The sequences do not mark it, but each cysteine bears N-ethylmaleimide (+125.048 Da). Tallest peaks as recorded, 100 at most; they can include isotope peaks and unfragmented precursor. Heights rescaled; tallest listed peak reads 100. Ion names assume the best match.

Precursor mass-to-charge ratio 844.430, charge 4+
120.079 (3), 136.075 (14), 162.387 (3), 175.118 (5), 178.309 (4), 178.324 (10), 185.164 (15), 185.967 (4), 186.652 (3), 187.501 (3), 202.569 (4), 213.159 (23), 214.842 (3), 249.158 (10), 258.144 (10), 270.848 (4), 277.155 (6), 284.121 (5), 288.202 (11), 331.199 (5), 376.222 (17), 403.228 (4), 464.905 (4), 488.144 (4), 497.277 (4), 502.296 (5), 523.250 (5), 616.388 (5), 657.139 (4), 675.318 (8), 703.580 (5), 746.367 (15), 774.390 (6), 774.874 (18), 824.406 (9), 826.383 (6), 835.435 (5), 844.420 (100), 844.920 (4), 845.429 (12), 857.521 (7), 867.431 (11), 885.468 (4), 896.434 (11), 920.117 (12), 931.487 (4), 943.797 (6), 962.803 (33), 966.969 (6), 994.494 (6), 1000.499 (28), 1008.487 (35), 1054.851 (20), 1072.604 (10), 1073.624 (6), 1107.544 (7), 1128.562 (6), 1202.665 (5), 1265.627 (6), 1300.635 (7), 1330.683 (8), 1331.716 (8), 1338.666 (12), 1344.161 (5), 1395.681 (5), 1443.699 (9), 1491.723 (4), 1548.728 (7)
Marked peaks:
- y(1), 175.118
- y(5), 675.318
- y(6), 774.390
- y(8), 1008.487
- y(9), 1107.544
- y(11), 1265.627
- y(13), 1491.723
- y(13)^2+, 746.367
- y(14), 1548.728
- y(14)^2+, 774.874
- y(15)^2+, 824.406
- y(18)^2+, 966.969
- y(21)^2+, 1128.562
- y(25)^2+, 1300.635
- y(25)^3+, 867.431
- y(26)^2+, 1344.161
- y(26)^3+, 896.434
- y(27)^3+, 920.117
- y(28)^3+, 943.797
- y(29)^2+, 1443.699
- y(29)^3+, 962.803
- y(30)^3+, 1000.499
- y(31)^3+, 1054.851
- b(2), 213.159
- b(3), 376.222
- a(2), 185.164
- LY-CO internal, 249.158
- GTV internal, 258.144
- LY internal, 277.155
- GPE internal, 284.121
- imm. F, 120.079
- imm. Y, 136.075
Proposed peptides:
#1 VLYLGAASGTSVSHVADVVGPEGTVYAVEFSHR (prob. 99%)
Formula: C151H232N40O48
Calculated mass: 3373.6943 Da
Explained intensity: 56%
Cleavages seen: 18 of 32
Order not shown by the fragments: V1-L2, G9-V12, S13-V15, A16-V18, P21-E22, G23-T24, Y26-A27, E29-H32

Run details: Species listed for the study: Yarrowia lipolytica and Rhodotorula toruloides. Recorded for this sample: strain: IFO0880; material: cells; method: label-free data-dependent acquisition, Orbitrap Fusion Lumos. Enzyme used for proteolysis: trypsin. Fragmentation was done with HCD.